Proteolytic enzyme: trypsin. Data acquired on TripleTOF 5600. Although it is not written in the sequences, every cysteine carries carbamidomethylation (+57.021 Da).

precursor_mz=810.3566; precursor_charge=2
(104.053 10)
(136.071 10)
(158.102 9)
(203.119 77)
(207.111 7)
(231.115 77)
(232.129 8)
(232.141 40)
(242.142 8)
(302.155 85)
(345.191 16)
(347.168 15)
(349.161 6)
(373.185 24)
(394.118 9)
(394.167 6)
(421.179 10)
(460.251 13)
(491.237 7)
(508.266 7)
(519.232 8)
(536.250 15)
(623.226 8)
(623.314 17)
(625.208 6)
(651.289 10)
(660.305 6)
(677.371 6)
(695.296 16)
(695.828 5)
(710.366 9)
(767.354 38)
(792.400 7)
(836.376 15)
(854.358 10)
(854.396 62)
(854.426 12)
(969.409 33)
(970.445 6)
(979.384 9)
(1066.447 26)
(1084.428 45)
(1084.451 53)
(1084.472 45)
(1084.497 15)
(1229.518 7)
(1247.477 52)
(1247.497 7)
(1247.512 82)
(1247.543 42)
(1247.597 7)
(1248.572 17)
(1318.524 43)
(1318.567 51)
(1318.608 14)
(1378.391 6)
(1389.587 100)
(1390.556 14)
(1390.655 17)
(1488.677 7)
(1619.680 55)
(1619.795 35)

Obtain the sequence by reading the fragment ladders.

Converting the precursor at m/z 810.3566 (2+) to neutral mass gives 1618.699 Da.

y ladder, read from the C-terminal end, beginning with water plus a proton (19.018):
y2 232.141: +213.123 = a gap (could be G + R, or N + V, in either order)
y3 347.168: +115.027 = D
y4 460.251: +113.083 = L/I
y5 623.314: +163.063 = Y
y7 767.354: +144.040 = a gap (could be G + S, in either order)
y8 854.396: +87.042 = S
y9 969.409: +115.013 = D
y10 1084.451: +115.042 = D
y11 1247.512: +163.061 = Y
y12 1318.567: +71.055 = A
y13 1389.587: +71.020 = A
Between the last y ion and the whole peptide (MH+): 230.12 = a gap (could be M + V, in either order)

The b ions, taken from the N-terminus, build up from a proton (1.007):
b2 231.115: +230.108 = a gap (could be E + T, or M + V, in either order)
b3 302.155: +71.040 = A
b4 373.185: +71.030 = A
b5 536.250: +163.065 = Y
b6 651.289: +115.039 = D

Result: [gap 230.108]AAYDDS[gap 144.040]YLD[gap 213.123], incomplete where a mass is shown. L stands for leucine or isoleucine, which have the same mass.

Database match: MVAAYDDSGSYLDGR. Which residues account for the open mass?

230.108: MV, 230.109 by calculation
144.040: GS, 144.053 by calculation
213.123: GR, 213.123 by calculation
Its calculated mass is 1618.693 Da, and the precursor gives 1618.699.

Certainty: high, 99%
Fragment annotation: y2 (232.141) | y3 (347.168) | y4 (460.251) | y5 (623.314) | y7 (767.354) | y8 (854.396) | y9 (969.409) | y10 (1084.451) | y11 (1247.512) | y12 (1318.567) | y13 (1389.587) | y13(2+) (695.296) | y14 (1488.677) | b2 (231.115) | b3 (302.155) | b4 (373.185) | b5 (536.250) | b6 (651.289) | y8-H2O (836.376) | y10-H2O (1066.447) | y11-H2O (1229.518) | b10-H2O (979.384) | a2 (203.119) | a4 (345.191) | imm M (104.053)